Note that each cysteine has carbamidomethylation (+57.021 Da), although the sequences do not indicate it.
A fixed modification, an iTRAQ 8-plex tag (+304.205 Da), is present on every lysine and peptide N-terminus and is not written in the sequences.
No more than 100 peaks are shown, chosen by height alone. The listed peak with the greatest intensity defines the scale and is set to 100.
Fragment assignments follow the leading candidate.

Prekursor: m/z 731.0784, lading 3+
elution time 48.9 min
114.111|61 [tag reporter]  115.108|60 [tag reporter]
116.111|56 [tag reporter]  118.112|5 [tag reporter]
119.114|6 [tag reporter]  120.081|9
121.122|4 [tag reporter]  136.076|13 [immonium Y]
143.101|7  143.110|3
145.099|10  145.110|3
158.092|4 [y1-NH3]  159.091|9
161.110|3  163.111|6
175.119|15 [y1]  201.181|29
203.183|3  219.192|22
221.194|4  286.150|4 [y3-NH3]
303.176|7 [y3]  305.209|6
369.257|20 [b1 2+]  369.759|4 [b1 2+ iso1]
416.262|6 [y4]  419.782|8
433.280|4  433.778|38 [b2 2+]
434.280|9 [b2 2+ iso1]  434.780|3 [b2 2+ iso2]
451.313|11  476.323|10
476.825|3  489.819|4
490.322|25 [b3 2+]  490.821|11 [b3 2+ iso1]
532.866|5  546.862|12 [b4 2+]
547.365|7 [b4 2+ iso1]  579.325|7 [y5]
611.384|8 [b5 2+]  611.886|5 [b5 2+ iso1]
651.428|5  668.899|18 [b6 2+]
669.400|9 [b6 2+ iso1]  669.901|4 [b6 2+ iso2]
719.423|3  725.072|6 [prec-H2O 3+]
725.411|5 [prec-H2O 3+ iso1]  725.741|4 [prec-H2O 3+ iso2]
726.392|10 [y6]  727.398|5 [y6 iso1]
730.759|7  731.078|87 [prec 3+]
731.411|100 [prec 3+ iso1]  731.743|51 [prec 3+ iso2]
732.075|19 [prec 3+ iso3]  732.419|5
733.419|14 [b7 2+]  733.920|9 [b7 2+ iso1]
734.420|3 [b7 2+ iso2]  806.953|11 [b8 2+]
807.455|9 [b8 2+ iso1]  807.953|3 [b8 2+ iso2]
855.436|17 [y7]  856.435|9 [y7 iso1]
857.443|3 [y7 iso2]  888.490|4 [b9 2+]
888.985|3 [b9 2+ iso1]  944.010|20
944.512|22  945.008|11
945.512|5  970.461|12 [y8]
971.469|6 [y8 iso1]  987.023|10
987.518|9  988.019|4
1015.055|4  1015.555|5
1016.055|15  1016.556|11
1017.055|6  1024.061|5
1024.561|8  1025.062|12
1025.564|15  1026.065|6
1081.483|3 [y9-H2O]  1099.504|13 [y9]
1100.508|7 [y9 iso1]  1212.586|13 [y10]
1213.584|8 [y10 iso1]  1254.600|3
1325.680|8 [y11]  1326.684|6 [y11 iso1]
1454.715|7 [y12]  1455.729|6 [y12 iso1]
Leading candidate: KELLEDEFYIGAR 0.99
Modified residues: only the fixed ones | Calculated monoisotopic mass: 2190.2146 Da | Precursor mass error: -0.6 ppm | Share of listed intensity explained: 71% | Bonds covered: 11 of 12 | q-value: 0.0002 | From protein: Malic enzyme (C7M84_009761, A0A423T5V2) | Species: Penaeus vannamei | Precursor neutral mass: 2190.213 Da

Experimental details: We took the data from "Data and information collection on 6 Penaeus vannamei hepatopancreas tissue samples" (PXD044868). The sample comes from Penaeus vannamei. Conditions of this sample: material: hepatopancreas; treatment: white spot syndrome virus infection; time: 12 h post infection. Protease for the digest: trypsin. Instrument = Q Exactive HF.